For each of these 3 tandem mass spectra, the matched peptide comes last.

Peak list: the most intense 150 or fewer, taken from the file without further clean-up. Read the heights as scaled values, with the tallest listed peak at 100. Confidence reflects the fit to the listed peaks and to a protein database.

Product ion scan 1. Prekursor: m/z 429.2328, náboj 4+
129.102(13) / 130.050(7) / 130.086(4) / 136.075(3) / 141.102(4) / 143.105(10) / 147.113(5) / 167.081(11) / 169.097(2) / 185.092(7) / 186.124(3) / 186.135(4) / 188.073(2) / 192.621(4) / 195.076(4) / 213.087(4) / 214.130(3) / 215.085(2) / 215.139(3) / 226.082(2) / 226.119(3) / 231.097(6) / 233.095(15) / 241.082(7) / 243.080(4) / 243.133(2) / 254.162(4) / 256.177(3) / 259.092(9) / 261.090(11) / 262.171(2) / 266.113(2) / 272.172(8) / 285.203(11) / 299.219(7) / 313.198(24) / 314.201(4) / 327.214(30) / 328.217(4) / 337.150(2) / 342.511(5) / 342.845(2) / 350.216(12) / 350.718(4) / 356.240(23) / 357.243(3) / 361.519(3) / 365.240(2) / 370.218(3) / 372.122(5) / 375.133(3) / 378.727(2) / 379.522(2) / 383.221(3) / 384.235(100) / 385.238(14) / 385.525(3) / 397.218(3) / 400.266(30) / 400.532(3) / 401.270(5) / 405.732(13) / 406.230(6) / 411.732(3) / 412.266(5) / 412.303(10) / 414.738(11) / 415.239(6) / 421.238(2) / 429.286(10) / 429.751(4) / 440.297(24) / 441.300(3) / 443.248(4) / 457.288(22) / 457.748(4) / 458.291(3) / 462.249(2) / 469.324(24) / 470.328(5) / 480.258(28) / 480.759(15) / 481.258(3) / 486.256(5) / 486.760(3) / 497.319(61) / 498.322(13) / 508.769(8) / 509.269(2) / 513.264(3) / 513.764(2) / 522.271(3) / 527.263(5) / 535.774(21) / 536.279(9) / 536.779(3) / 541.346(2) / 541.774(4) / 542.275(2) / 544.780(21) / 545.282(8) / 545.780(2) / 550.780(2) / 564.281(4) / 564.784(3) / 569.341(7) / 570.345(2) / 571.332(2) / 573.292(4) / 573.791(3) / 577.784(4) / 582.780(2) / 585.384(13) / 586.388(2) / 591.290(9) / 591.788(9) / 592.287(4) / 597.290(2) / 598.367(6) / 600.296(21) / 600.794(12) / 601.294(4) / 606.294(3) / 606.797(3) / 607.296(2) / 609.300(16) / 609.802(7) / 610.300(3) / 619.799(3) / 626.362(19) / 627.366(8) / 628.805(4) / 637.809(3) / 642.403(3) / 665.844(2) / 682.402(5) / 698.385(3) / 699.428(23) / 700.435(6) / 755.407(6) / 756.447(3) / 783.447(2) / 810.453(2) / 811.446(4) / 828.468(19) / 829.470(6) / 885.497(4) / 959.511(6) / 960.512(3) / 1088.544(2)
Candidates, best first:
1. RVALEEMENK(gg)PRK [confident]
Modifications: a diglycine remnant of ubiquitin on K10
Molecular formula: C71H124N24O23S
Error: +1.7 ppm
Residues the ladder does not order: R1-V2, P11-R12
Peak labels: 327.214 b3+, 400.266 y3+, 440.297 b4+, 129.102 y1-H2O+, 285.203 y2-H2O+, 412.303 a4+, 508.769 y7++, 569.341 b5+, 299.219 a3+, 401.270 y3+ M+1, 147.113 y1+, 443.248 y6++, 885.497 y6+, 328.217 b3+ M+1, 573.292 y8++, 628.805 y9-H2O++, 130.086 y1-NH3+, 564.281 y8-H2O++, 756.447 y5+, 637.809 y9++, 441.300 b4+ M+1, 642.403 y4+, 256.177 b2+, 573.791 y8++ M+1, 564.784 y8-H2O++ M+1, 698.385 b6+, 370.218 y5-NH3++, 570.345 b5+ M+1, 509.269 y7++ M+1, 378.727 y5++, 541.346 a5+

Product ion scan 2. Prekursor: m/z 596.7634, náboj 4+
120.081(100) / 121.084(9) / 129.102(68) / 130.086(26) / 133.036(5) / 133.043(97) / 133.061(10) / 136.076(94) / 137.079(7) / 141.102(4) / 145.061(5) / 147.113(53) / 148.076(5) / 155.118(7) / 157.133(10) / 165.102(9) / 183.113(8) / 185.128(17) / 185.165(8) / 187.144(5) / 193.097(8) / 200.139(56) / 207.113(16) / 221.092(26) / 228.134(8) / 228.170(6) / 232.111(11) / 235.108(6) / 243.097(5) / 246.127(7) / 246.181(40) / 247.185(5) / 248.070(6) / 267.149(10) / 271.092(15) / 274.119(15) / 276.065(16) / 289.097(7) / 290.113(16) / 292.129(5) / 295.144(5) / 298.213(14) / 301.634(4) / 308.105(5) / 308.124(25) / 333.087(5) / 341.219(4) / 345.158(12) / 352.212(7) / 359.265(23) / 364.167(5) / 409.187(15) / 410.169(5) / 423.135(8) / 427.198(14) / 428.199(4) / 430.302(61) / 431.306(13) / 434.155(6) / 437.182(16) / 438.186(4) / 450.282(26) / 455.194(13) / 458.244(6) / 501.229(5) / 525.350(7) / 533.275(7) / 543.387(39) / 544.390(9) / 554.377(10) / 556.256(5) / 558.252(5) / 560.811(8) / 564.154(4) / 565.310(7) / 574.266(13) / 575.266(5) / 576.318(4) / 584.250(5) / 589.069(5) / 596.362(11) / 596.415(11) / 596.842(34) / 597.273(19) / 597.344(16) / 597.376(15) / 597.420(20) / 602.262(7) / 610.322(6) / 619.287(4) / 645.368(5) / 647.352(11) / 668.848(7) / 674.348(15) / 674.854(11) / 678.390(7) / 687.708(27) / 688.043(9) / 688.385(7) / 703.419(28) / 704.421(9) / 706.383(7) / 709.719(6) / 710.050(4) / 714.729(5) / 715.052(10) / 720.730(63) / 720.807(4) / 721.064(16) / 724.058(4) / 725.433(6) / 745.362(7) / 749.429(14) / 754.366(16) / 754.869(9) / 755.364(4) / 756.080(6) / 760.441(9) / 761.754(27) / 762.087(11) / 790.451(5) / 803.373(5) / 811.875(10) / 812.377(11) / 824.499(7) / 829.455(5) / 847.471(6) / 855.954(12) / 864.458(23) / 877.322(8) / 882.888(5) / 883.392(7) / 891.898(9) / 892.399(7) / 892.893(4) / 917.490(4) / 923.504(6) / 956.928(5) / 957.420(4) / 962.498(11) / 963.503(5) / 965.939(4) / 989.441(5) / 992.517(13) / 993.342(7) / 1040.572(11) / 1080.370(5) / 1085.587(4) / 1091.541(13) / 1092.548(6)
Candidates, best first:
1. YGSFFC(cam)DC(cam)GAKEDGSC(cam)LALVK [confident]
Modifications: carbamidomethylation on C6, carbamidomethylation on C8 and carbamidomethylation on C16
Molecular formula: C102H154N26O34S3
Error: -1.6 ppm
Residues the ladder does not order: Y1-G2, G9-A10
Peak labels: 120.081 Imm-F, 133.043 Imm-C(cam), 136.076 Imm-Y, 129.102 y1-H2O+, 430.302 y4+, 200.139 int AK, 147.113 y1+, 246.181 y2+, 543.387 y5+, 703.419 y6+, 221.092 b2+, 130.086 y1-NH3+, 308.124 b3+, 359.265 y3+, 185.128 int LA, 754.366 y14++, 437.182 b4-H2O+, 290.113 b3-H2O+, 207.113 int SF-CO, 276.065 int C(cam)D, 674.348 y13++, 274.119 int GSF-H2O, 298.213 int LAL, 427.198 a4+, 1091.541 y10+, 574.266 a5+, 455.194 b4+, 431.306 y4+ M+1, 345.158 int C(cam)LA, 962.498 y9+, 674.854 y13++ M+1, 812.377 y15++ M+1, 157.133 int LA-CO, 267.149 int FF-CO, 811.875 y15++, 121.084 Imm-F M+1, 544.390 y5+ M+1, 754.869 y14++ M+1, 704.421 y6+ M+1, 891.898 y16++, 423.135 int FC(cam)D, 193.097 a2+, 877.322 b7+, 352.212 y6++, 602.262 b5+, 883.392 y16-H2O++ M+1, 289.097 int C(cam)GA, 892.399 y16++ M+1, 137.079 Imm-Y M+1, 745.362 y14-H2O++, 235.108 int SF, 847.471 y8+, 248.070 int SC(cam), 1092.548 y10+ M+1, 458.244 int C(cam)LAL, 610.322 y11++, 228.170 y2-H2O+, 292.129 int GSF, 803.373 y15-NH3++, 829.455 y8-H2O+, 145.061 int GS, 963.503 y9+ M+1, 584.250 b5-H2O+, 790.451 y7+, 308.105 int FC(cam), 882.888 y16-H2O++, 575.266 a5+ M+1, 295.144 int FF, 247.185 y2+ M+1, 333.087 int DC(cam)G, 428.199 a4+ M+1, 892.893 y16++ M+2, 438.186 b4-H2O+ M+1

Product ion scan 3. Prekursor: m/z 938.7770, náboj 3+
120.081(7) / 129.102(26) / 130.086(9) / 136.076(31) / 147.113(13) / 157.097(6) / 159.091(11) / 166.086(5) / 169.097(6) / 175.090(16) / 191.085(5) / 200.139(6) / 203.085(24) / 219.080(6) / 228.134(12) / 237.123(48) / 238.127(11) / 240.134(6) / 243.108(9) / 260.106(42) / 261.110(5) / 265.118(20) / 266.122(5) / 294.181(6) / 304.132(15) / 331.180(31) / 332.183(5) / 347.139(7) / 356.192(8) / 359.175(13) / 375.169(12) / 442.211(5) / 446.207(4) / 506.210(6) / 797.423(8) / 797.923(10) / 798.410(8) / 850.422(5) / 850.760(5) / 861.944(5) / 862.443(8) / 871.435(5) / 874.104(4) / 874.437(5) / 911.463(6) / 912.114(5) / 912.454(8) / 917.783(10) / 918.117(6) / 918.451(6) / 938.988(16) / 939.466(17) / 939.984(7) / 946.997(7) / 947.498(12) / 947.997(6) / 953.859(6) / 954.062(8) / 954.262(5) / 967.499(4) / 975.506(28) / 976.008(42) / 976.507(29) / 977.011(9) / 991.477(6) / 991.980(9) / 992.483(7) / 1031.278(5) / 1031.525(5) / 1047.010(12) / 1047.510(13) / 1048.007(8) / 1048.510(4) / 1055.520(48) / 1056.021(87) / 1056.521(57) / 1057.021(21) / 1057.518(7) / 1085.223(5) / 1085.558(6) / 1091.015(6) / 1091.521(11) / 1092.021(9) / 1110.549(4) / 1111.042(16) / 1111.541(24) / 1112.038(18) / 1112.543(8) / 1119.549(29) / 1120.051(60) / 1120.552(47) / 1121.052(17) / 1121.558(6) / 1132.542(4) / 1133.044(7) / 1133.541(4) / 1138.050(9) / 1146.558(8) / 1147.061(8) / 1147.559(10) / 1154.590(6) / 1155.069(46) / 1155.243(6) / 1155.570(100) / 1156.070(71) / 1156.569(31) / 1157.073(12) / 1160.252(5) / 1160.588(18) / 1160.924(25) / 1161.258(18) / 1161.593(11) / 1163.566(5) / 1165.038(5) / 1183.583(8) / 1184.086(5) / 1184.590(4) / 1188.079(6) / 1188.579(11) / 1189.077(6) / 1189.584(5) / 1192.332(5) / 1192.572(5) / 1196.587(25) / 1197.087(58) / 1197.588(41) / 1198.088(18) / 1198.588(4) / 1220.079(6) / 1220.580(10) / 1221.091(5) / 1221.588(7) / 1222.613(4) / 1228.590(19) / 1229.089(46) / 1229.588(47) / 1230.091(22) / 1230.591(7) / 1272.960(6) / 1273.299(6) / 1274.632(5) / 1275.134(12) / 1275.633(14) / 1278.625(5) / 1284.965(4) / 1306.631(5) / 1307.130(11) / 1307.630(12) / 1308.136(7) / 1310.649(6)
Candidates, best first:
1. MAGVM(ox)AQC(cam)GGLEC(cam)MLNRLAGIRDFK [fairly confident]
Modifications: oxidation on M5, carbamidomethylation on C8 and carbamidomethylation on C13
Molecular formula: C116H196N36O35S5
Error: -6.2 ppm
Residues the ladder does not order: M1-A2, G10-L11, C13-D23
Peak labels: 1155.570 y20++ M+1, 1056.021 y18++ M+1, 1156.070 y20++ M+2, 1120.051 y19++ M+1, 1197.087 y21-CH4SO++ M+1, 1056.521 y18++ M+2, 1055.520 y18++, 1120.552 y19++ M+2, 1229.588 y21++ M+2, 1155.069 y20++, 1229.089 y21++ M+1, 976.008 y17++ M+1, 260.106 b3+, 1197.588 y21-CH4SO++ M+2, 331.180 a4+, 1156.569 y20++ M+3, 976.507 y17++ M+2, 1119.549 y19++, 975.506 y17++, 129.102 y1-H2O+, 1196.587 y21-CH4SO++, 203.085 b2+, 1111.541 y19-NH3++ M+1, 1230.091 y21++ M+3, 1057.021 y18++ M+3, 1228.590 y21++, 1198.088 y21-CH4SO++ M+3, 1112.038 y19-NH3++ M+2, 1121.052 y19++ M+3, 175.090 a2+, 1111.042 y19-NH3++, 304.132 int GVM(ox), 1275.633 y23-CH4SO++ M+2, 359.175 b4+, 1047.510 y18-NH3++ M+1, 147.113 y1+, 947.498 y16++ M+1, 1047.010 y18-NH3++, 375.169 int AGVM(ox), 228.134 int AGV, 1307.630 y23++ M+2, 1275.134 y23-CH4SO++ M+1, 1307.130 y23++ M+1, 1147.559 y20-NH3++ M+2, 797.923 y13++ M+1, 1220.580 y21-NH3++ M+1, 977.011 y17++ M+3, 130.086 y1-NH3+, 1147.061 y20-NH3++ M+1, 1112.543 y19-NH3++ M+3, 1146.558 y20-NH3++, 862.443 y14++ M+1, 1048.007 y18-NH3++ M+2, 797.423 y13++, 946.997 y16++, 120.081 Imm-F, 1221.588 y21-NH3++ M+3, 347.139 int M(ox)AQ, 1308.136 y23++ M+3, 1220.079 y21-NH3++, 947.997 y16++ M+2, 294.181 y2+, 506.210 b5+, 1306.631 y23++, 861.944 y14++, 332.183 a4+ M+1, 442.211 b5-CH4SO+, 1274.632 y23-CH4SO++, 261.110 b3+ M+1, 1221.091 y21-NH3++ M+2, 1110.549 y19-H2O++, 1048.510 y18-NH3++ M+3, 446.207 int VM(ox)AQ

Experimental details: The protein sample was treated with trypsin for digestion. Spectra from Orbitrap Exploris 480, fragmentation method HCD.